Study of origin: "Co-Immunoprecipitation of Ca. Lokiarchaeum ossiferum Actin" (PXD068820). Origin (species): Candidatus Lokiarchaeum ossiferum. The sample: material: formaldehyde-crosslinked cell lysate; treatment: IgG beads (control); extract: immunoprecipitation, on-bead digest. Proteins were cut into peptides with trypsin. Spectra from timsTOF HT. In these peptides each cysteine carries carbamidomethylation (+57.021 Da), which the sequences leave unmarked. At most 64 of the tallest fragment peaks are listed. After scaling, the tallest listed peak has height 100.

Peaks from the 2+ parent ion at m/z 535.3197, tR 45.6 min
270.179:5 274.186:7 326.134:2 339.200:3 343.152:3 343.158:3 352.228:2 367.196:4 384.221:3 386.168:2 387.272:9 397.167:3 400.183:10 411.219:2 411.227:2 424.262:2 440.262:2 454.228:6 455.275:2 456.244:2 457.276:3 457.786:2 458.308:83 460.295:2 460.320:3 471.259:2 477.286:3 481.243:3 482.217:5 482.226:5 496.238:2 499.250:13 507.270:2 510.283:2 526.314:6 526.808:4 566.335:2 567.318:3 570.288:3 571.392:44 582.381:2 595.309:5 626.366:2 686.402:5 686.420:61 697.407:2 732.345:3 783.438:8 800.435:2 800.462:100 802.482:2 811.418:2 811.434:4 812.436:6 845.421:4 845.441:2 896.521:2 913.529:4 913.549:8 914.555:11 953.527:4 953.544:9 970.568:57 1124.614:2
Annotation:
274.19	y2
387.27	y3
458.31	y4
571.39	y5
686.42	y6
800.46	y7
913.55	y8
457.28	y8^2+
970.57	y9
270.18	b3
384.22	b4
499.25	b5
783.44	y7-NH3
896.52	y8-NH3
953.54	y9-NH3
367.20	b4-NH3
481.24	b5-H2O
482.23	b5-NH3
595.31	b6-NH3
471.26	a5
526.31	p-H2O^2+
526.81	p-NH3^2+
400.18	internal GLND
456.24	internal LNDI
Assignment: VGLNDIAIVR
Est. probability: 0.99
Modifications: none
Formula: C47H84N14O14
From protein: MobA-like NTP transferase domain-containing protein (NEF87_004220, A0ABY6HWM5)
Residues: 111-120
Measured neutral mass: 1068.625 Da
Residues the ladder does not order: V9-R10